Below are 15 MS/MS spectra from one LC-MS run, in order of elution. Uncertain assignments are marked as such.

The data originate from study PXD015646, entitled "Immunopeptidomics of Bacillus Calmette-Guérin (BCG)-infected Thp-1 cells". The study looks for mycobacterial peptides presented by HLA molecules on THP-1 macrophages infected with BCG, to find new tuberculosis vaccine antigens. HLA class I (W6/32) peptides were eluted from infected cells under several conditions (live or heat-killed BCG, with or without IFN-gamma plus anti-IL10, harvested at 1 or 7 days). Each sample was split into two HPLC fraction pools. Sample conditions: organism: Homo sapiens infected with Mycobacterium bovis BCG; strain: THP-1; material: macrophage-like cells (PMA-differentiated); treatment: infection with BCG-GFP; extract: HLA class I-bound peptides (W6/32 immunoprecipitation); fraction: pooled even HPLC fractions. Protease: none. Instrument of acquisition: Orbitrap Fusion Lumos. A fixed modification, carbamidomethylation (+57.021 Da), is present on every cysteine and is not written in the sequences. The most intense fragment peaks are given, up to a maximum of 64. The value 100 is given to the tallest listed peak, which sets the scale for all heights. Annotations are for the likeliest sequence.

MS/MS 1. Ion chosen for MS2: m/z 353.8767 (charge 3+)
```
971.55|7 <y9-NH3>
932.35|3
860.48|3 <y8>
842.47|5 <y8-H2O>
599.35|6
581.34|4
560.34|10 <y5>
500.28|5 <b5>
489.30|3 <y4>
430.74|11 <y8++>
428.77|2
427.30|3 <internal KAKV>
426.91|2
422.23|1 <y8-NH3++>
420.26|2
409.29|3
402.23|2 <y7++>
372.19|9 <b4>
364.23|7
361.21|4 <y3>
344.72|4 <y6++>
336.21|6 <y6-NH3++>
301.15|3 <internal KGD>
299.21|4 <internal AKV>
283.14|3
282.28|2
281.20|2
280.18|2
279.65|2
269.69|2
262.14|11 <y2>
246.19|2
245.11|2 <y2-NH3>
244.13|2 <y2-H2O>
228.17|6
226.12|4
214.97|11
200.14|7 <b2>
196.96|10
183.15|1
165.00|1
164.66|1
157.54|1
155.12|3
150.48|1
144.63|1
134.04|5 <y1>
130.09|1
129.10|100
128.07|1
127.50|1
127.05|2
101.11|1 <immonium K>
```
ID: AKGDKAKVKD 99%
Modified residues: none
Chemical formula: C45H82N14O15
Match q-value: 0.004
Neutral mass: 1058.608 Da

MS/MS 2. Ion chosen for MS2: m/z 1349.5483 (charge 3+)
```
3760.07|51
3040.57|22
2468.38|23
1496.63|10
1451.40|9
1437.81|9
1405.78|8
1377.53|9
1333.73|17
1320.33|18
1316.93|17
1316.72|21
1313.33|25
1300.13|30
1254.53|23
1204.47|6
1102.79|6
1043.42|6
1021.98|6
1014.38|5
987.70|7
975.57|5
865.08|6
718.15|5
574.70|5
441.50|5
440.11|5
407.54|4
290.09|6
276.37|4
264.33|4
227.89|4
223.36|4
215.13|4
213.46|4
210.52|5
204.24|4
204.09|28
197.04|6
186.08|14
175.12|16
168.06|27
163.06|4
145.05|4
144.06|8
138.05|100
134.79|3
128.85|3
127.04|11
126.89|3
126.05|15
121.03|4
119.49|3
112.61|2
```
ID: no peptide assigned
Neutral mass: 4045.623 Da

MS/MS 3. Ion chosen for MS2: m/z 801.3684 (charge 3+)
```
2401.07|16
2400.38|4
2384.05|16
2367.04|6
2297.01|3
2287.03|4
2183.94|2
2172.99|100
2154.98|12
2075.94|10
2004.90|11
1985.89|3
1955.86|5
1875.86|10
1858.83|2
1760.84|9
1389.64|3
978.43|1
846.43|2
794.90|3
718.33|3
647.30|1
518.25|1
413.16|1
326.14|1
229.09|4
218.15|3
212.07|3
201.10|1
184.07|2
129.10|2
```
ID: no confident match
Neutral mass: 2401.083 Da

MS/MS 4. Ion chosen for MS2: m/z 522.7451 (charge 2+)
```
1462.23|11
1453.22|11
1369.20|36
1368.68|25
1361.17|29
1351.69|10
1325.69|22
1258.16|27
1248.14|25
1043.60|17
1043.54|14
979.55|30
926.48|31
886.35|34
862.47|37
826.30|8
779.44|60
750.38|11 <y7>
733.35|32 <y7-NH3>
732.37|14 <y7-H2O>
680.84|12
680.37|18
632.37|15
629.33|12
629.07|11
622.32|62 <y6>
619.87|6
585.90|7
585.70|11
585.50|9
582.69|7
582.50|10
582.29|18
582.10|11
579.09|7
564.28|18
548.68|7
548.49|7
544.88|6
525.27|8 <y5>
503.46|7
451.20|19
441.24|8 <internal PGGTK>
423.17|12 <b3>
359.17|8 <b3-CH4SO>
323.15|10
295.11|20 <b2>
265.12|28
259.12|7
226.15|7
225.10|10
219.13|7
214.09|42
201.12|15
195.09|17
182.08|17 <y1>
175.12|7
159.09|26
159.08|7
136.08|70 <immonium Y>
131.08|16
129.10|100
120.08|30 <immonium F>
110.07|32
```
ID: FM[Oxidation]QPGGTKY 90%
Modified residues: oxidation on M2
Chemical formula: C47H69N11O14S
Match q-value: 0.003
Neutral mass: 1043.476 Da

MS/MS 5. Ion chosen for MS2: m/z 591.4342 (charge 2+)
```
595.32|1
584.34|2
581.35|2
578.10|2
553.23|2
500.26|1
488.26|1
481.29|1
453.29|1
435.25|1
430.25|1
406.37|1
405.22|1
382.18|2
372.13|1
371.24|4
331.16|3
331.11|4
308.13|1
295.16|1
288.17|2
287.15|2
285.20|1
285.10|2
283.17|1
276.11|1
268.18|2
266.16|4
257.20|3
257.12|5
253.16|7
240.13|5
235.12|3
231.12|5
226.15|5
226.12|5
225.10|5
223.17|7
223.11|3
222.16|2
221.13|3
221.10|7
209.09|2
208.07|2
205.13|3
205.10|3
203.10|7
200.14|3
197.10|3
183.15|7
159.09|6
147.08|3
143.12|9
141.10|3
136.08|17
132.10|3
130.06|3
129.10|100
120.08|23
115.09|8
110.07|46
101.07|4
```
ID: unassigned
Neutral mass: 1180.854 Da

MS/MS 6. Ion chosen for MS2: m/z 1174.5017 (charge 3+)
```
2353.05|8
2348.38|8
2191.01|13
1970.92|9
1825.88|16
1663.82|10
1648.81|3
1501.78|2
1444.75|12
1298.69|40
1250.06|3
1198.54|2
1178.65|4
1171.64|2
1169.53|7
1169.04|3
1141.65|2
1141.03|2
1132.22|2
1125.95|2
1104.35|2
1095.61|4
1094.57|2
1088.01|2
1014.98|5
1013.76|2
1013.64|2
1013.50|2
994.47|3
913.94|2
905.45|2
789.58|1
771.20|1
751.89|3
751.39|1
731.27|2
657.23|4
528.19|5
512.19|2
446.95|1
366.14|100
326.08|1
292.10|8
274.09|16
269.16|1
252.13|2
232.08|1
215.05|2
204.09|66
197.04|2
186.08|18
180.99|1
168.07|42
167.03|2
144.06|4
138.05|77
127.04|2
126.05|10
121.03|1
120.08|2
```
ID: no confident match
Neutral mass: 3520.483 Da

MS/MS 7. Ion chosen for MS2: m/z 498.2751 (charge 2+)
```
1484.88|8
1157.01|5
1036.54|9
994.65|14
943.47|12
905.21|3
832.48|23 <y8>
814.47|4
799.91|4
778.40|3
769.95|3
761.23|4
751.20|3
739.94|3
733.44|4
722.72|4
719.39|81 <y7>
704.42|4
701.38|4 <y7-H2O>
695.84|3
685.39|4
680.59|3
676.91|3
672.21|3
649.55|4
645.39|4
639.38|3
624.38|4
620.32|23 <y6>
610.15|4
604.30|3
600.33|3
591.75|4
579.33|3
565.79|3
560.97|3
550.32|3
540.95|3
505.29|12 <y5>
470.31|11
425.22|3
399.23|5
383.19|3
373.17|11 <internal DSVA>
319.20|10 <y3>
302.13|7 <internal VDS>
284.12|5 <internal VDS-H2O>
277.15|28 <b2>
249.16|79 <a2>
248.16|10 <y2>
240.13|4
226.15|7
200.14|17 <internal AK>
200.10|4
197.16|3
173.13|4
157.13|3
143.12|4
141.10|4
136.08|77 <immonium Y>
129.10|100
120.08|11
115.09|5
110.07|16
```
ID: YLVDSVAKT 98%
Modified residues: none
Chemical formula: C45H74N10O15
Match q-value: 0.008
Neutral mass: 994.536 Da

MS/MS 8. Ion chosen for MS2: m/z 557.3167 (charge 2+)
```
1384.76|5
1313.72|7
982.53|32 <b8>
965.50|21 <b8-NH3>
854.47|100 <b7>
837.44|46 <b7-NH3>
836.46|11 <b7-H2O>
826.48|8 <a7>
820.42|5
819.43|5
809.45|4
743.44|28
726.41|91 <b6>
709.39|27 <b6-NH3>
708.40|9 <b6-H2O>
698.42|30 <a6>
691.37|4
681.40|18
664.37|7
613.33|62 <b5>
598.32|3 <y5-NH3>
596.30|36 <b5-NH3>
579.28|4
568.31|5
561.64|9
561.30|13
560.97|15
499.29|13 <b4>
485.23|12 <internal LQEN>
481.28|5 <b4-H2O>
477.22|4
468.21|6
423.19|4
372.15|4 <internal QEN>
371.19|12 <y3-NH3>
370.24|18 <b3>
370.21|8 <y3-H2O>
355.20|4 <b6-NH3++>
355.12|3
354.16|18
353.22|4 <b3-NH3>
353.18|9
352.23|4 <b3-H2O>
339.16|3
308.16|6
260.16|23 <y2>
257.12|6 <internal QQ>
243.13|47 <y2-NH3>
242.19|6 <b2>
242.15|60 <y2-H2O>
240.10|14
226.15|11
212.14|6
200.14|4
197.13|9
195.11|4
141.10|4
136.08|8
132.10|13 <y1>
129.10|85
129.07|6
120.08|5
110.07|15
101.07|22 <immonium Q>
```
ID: KLQENLQQL 90%
Modified residues: none
Chemical formula: C48H84N14O16
Neutral mass: 1112.619 Da

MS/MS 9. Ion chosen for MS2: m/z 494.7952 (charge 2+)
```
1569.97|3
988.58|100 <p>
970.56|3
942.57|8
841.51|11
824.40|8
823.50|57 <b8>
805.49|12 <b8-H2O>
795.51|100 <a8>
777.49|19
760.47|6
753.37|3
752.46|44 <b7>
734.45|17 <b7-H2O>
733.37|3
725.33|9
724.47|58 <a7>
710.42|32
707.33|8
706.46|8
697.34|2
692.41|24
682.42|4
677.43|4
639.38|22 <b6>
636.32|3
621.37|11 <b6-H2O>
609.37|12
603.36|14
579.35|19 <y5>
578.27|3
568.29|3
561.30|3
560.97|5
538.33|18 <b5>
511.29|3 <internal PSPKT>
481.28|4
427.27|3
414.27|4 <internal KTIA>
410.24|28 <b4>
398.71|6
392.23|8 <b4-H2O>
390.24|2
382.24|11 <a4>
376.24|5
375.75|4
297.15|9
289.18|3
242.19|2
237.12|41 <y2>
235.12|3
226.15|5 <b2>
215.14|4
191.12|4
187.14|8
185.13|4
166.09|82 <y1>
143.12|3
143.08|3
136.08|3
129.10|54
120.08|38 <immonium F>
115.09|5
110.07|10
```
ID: KPSPKTIAF 95%
Modified residues: none
Chemical formula: C47H77N11O12
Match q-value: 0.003
Neutral mass: 987.576 Da
Probable second peptide in the scan: AANPHSFVF [z=2] - b2 143.08, b6 578.27, b7 725.33, y6 733.37, b8 824.40

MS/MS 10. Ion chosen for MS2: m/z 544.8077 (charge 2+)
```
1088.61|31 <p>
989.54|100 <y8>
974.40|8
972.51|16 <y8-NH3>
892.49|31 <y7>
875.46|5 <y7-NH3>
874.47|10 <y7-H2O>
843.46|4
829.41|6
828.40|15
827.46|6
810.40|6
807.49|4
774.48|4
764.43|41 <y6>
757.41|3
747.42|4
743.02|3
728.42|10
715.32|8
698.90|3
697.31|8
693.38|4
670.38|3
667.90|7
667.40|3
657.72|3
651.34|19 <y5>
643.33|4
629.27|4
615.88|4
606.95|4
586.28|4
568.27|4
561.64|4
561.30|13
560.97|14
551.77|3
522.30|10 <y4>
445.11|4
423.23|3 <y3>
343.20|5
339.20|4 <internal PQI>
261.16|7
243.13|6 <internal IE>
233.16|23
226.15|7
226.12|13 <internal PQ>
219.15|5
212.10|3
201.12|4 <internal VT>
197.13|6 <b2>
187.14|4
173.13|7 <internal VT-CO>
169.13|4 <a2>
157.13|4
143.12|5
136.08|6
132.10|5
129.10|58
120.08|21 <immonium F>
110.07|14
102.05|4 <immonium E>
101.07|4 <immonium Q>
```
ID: VPQIEVTRF 99%
Modified residues: none
Chemical formula: C50H81N13O14
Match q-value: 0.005
Neutral mass: 1087.601 Da

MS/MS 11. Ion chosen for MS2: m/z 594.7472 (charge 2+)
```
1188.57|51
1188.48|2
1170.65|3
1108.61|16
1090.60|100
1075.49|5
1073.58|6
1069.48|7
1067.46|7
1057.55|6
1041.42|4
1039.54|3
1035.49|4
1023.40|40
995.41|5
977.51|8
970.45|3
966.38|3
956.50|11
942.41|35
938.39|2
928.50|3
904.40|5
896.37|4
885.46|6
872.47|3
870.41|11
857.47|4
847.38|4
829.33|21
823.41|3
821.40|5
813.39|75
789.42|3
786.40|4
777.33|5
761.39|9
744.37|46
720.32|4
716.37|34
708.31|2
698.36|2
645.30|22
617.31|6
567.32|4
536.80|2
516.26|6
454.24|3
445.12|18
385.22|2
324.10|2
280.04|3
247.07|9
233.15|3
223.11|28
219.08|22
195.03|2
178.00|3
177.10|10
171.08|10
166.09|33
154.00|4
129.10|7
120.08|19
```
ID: unidentified
Neutral mass: 1187.480 Da

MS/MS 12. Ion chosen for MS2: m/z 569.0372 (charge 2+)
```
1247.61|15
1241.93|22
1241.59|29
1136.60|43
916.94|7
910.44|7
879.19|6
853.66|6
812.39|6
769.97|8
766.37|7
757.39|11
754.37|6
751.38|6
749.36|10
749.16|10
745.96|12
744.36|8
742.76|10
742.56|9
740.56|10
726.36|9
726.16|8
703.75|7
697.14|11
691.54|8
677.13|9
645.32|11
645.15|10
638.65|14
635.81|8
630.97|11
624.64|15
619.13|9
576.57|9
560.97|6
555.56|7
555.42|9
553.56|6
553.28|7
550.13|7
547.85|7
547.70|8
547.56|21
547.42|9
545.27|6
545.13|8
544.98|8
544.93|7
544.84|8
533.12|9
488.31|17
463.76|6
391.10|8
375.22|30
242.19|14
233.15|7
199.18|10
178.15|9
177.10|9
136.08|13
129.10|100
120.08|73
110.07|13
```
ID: no reliable match
Neutral mass: 1136.060 Da

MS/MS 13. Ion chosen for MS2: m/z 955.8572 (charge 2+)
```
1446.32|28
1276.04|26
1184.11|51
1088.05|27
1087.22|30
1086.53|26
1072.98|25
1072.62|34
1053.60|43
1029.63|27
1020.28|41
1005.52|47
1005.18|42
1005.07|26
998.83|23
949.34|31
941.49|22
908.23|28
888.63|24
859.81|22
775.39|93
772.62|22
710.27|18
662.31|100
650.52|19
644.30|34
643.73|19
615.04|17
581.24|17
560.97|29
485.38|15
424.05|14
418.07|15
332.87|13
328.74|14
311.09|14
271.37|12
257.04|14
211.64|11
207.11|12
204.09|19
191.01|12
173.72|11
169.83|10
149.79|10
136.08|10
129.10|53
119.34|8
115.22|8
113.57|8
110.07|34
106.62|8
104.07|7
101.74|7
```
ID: not identified
Neutral mass: 1909.700 Da

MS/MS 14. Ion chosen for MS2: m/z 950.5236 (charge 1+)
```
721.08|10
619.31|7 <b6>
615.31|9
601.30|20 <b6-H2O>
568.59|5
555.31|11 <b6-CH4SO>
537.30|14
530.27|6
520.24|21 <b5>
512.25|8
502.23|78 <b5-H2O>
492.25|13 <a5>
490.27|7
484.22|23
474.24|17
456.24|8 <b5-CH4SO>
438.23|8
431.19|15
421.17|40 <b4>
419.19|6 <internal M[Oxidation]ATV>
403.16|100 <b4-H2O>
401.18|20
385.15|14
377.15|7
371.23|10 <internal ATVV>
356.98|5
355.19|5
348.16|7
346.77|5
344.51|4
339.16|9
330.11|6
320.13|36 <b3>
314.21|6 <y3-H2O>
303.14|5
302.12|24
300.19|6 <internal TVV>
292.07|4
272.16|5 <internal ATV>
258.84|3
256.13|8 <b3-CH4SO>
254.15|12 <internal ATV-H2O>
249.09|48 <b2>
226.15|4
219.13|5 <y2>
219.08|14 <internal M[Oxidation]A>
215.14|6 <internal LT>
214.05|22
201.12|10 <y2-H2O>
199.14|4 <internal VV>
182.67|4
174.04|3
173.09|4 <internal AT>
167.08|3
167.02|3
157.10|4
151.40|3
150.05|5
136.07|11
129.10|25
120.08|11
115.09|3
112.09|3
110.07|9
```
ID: TM[Oxidation]ATVVLTV 95%
Modified residues: oxidation on M2
Chemical formula: C41H75N9O14S
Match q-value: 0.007
Neutral mass: 949.516 Da

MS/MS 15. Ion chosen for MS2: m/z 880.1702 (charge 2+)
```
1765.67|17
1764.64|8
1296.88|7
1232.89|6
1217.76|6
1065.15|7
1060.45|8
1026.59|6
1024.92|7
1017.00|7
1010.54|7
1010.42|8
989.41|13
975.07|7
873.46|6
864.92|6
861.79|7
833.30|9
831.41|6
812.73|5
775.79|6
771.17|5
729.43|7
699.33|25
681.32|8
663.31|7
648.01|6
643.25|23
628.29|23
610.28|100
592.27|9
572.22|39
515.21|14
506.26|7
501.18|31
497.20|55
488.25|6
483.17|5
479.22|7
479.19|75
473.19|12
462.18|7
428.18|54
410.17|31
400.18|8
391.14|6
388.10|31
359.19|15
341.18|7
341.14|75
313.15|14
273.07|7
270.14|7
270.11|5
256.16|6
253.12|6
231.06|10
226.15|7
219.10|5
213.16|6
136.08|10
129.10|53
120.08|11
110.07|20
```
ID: none found
Neutral mass: 1758.326 Da